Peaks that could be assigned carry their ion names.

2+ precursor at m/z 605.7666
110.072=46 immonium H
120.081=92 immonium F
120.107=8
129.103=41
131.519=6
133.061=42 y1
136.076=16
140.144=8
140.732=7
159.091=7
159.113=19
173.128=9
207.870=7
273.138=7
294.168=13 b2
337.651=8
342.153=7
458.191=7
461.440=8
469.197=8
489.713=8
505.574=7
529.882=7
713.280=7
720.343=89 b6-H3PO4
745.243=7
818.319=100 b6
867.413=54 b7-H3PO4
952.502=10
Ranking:
1) RHS(+79.97)LEDFLN (prob. 99%)
Chemical formula: C49H76N15O19P
Intensity explained: 67%
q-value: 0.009
Source protein: Uncharacterized protein (A0A913YH83)
Position in protein: 453-461

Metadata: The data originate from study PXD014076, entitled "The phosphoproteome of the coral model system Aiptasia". The sample originates from Exaiptasia diaphana. The peptides come from proteins digested with trypsin. Multiply charged fragments may be listed at their singly charged m/z, since the data were charge-deconvoluted.